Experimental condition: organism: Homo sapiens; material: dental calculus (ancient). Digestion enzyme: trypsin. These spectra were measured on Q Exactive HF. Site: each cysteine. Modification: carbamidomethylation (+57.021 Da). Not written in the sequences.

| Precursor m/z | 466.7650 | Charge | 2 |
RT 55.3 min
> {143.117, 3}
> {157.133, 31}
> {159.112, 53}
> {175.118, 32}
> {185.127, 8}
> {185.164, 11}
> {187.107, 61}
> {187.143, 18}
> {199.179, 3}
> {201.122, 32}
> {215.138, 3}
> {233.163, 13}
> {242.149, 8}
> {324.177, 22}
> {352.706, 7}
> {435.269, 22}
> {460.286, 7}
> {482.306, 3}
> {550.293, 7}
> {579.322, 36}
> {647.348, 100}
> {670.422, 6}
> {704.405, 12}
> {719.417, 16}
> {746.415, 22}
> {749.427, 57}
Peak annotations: [(175.118, "y1 +R"), (435.269, "y3 +IF"), (550.293, "y4 +N[Deamidated]"), (647.348, "y5 +P"), (324.177, "y5++"), (746.415, "y6 +V"), (187.107, "b2 +SV"), (159.112, "a2")]
Candidate sequences:
1) SVVPN[Deamidated]IFR - almost certain
Modified residues: deamidation on N5
Molecular formula: C43H69N11O12
Precursor mass error: +2.9 ppm
Intensity explained: 54%
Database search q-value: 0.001
Measured neutral mass: 931.515 Da
Order not shown by the fragments: S1-V2, I6-F7